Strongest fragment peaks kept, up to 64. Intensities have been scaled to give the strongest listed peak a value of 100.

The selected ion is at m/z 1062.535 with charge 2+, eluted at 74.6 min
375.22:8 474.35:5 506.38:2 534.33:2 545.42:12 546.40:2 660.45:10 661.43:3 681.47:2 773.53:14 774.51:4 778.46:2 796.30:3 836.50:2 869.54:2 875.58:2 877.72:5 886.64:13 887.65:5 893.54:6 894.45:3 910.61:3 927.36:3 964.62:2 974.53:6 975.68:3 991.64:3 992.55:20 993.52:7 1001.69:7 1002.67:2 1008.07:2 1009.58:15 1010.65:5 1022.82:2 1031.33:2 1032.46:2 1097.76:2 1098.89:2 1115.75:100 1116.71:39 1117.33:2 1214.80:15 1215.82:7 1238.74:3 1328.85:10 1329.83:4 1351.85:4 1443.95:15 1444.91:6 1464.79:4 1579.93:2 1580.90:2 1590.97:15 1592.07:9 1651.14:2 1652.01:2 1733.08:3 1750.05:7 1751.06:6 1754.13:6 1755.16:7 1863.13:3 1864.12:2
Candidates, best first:
* GVDVYFDNVGGDILDAVLSR - 99%
Formula: C94H146N24O32
Calculated monoisotopic mass: 2123.0535 Da
Neutral mass: 2123.055 Da
Order not shown by the fragments: G1-V4, S19-R20
Labelled peaks:
375.22  y3
474.35  y4
545.42  y5
660.45  y6
773.53  y7
886.64  y8
1001.69  y9
1115.75  y11
1214.80  y12
1328.85  y13
1443.95  y14
1590.97  y15
1754.13  y16
877.72  y16++
534.33  b5
681.47  b6
910.61  b8
1009.58  b9
1238.74  b12
1351.85  b13
1464.79  b14
1579.93  b15
1750.05  b17
1863.13  b18
869.54  y8-NH3
1097.76  y11-H2O
778.46  b7-H2O
893.54  b8-NH3
991.64  b9-H2O
992.55  b9-NH3
506.38  a5
546.40  y5 13C
661.43  y6 13C
774.51  y7 13C
887.65  y8 13C
894.45  b8-NH3 13C
993.52  b9-NH3 13C
1002.67  y9 13C
1010.65  b9 13C
1116.71  y11 13C
1215.82  y12 13C
1329.83  y13 13C
1444.91  y14 13C
1580.90  b15 13C
1592.07  y15 13C
1751.06  b17 13C
1755.16  y16 13C
1864.12  b18 13C

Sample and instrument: Digestion enzyme: trypsin. Fragment tolerance: 0.5 m/z.